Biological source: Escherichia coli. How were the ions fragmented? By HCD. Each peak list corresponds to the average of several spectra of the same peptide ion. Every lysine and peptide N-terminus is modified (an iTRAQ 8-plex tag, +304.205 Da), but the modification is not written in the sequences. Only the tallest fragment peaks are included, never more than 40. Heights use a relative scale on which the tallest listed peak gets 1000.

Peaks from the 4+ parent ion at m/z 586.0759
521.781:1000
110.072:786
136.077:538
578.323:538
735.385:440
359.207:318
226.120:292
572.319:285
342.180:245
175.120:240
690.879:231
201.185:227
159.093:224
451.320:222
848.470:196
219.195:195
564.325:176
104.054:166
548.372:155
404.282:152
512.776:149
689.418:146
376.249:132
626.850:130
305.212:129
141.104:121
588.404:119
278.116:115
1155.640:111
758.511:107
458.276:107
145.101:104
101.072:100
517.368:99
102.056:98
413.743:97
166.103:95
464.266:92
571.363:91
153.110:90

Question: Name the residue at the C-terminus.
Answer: It is arginine (R).

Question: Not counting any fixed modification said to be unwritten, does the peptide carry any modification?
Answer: Modifications to report: none.

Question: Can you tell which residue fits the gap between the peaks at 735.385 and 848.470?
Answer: Gap 113.085: leucine or isoleucine (L/I), residue mass 113.084.

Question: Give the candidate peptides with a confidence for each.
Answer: AIAEHTDLPQILYNVPSR (99%)

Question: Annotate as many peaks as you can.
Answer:
175.120  y1
359.207  y3
458.276  y4
572.319  y5
735.385  y6
848.470  y7
376.249  b1
689.418  b4
413.743  b5++
464.266  b6++
521.781  b7++
1155.640  b8
578.323  b8++
626.850  b9++
690.879  b10++
342.180  y3-NH3
512.776  b7-H2O++
226.120  PQ internal
278.116  YN internal
101.072  Imm-Q
102.056  Imm-E
110.072  Imm-H
136.077  Imm-Y
305.212  whole tag

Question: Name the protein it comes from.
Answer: 4-hydroxy-tetrahydrodipicolinate synthase (dapA, P0A6L2), residues 121 to 138.